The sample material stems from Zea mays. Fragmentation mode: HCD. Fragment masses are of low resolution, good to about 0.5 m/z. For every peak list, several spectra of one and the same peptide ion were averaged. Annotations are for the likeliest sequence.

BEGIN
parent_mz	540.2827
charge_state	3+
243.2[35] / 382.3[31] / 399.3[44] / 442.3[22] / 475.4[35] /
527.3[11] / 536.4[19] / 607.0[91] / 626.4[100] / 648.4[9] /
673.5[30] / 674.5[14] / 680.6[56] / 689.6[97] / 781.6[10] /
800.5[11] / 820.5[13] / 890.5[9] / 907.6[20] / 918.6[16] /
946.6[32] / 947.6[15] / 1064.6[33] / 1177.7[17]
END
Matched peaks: y4 = 536.4 | y5 = 673.5 | y6 = 820.5 | y7 = 907.6 | b3 = 399.3 | b8 = 946.6 | b10++ = 607.0 | b11++ = 680.6 | y7-NH3 = 890.5 | b3-NH3 = 382.3 | b7-H2O = 781.6 | a2 = 243.2 | a4 = 442.3 | a8 = 918.6 | y5 isotope = 674.5 | b8 isotope = 947.6
Candidate sequences:
1. RNQALESFHEFLK	99%
Modifications: none | Molecular formula: C73H111N21O21 | Share of listed intensity explained: 59%